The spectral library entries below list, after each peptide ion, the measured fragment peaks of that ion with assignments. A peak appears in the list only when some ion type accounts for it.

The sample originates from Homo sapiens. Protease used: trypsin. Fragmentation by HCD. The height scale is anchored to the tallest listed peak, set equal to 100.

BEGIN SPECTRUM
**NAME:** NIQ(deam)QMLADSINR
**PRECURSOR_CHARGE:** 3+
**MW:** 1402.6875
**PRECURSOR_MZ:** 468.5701
peak(675.343, 100) (y6)
peak(604.305, 99) (y5)
peak(489.280, 98) (y4)
peak(200.140, 52) (a2)
peak(485.237, 48) (b4)
peak(228.135, 44) (b2)
peak(616.279, 39) (b5)
peak(357.177, 26) (b3)
peak(402.246, 24) (y3)
peak(289.161, 23) (y2)
peak(788.426, 23) (y7)
peak(175.119, 20) (y1)
peak(657.333, 16) (y6-H2O)
peak(272.135, 16) (y2-NH3)
peak(258.108, 15) (internal-Q(deam)Q)
peak(586.295, 9) (y5-H2O)
peak(599.248, 7) (b5-NH3)
peak(919.467, 5) (y8)
peak(598.269, 5) (b5-H2O)
peak(158.093, 4) (y1-NH3)
peak(185.129, 3) (internal-LA)
END SPECTRUM
ID confidence: fairly high, 90%

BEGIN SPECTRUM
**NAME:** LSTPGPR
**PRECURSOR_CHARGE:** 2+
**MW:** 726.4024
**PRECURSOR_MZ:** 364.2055
peak(426.243, 100) (y4)
peak(255.144, 53) (y2-NH3)
peak(213.625, 49) (y4++)
peak(329.190, 32) (y3)
peak(272.171, 24) (y2)
peak(527.292, 21) (y5)
peak(614.321, 20) (y6)
peak(173.127, 12) (a2)
peak(175.117, 12) (y1)
peak(409.214, 6) (y4-NH3)
peak(201.122, 5) (b2)
peak(183.112, 5) (b2-H2O)
peak(284.159, 5) (b3-H2O)
peak(155.081, 2) (internal-PG)
END SPECTRUM
ID confidence: high, 99%

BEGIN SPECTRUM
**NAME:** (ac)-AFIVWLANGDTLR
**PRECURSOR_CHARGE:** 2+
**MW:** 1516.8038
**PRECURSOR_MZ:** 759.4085
peak(261.124, 100) (b2)
peak(233.129, 87) (a2)
peak(120.081, 66) (F immonium)
peak(1045.541, 51) (y9)
peak(374.208, 46) (b3)
peak(175.120, 43) (y1)
peak(746.380, 42) (y7)
peak(859.462, 36) (y8)
peak(1144.611, 26) (y10)
peak(561.299, 24) (y5)
peak(159.092, 24) (W immonium)
peak(215.139, 13) (internal-TL)
peak(187.144, 12) (internal-TL-CO)
peak(389.252, 12) (y3)
peak(197.129, 6) (internal-TL-H2O)
END SPECTRUM
ID confidence: high, 99%

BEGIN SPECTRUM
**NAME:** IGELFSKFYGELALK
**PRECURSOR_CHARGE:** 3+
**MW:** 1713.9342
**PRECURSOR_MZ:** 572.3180
peak(120.081, 100) (F immonium)
peak(129.102, 81) (y1-H2O)
peak(136.076, 36) (Y immonium)
peak(300.154, 29) (b3)
peak(147.113, 28) (y1)
peak(130.086, 25) (y1-NH3)
peak(171.113, 18) (b2)
peak(940.497, 15) (y8)
peak(102.055, 9) (E immonium)
peak(793.438, 8) (y7)
peak(143.118, 8) (a2)
peak(630.379, 6) (y6)
peak(260.197, 6) (y2)
peak(331.232, 6) (y3)
peak(1068.593, 6) (y9)
peak(371.192, 6) (internal-GELA)
peak(388.226, 5) (b7++)
END SPECTRUM
ID confidence: high, 99%